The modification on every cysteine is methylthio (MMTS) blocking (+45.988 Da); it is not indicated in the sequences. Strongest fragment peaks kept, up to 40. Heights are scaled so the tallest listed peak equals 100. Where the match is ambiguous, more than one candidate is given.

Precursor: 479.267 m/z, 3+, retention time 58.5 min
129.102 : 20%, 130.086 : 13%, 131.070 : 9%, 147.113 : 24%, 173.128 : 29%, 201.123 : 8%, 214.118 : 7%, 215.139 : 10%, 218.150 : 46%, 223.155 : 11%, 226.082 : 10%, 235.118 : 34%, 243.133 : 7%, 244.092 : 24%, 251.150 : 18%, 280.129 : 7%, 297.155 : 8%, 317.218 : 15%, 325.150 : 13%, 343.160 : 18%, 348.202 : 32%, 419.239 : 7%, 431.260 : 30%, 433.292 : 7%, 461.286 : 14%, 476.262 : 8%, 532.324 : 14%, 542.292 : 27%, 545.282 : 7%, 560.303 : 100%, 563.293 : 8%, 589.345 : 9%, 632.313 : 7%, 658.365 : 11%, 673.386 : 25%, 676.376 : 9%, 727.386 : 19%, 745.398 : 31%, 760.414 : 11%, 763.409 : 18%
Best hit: LPHLAGSSIENVAK 99%
Mods: none | Formula: C63H106N18O20 | Calculated mass: 1434.7831 Da | Explained intensity: 88% | Protein's organism: Marchantia polymorpha | Residues the ladder does not order: L1-H3
Assigned peaks:
y5: 560.303
y2: 218.150
int(PH): 235.118
b3: 348.202
b8-18: 745.398
y4: 431.260
y5-18: 542.292
y6: 673.386
y1: 147.113
int(EN): 244.092
y1-18: 129.102
b8: 763.409
int(ENV): 343.160
int(HL): 251.150
y3: 317.218
b5: 532.324
b4: 461.286
y1-17: 130.086
int(ENV-18): 325.150
b7-18: 658.365
y7: 760.414
int(HL-28): 223.155
int(EN-18): 226.082
int(IE-28): 215.139
b6: 589.345
b7: 676.376
int(PHLAG): 476.262
y2-17: 201.123
int(PHLAGS): 563.293
int(NV): 214.118
int(PHLA): 419.239
int(IE): 243.133
a4: 433.292

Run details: The origin of the sample is Marchantia polymorpha. The peptides result from digestion with trypsin. The spectra come from Orbitrap Exploris 480, and fragmentation was by HCD.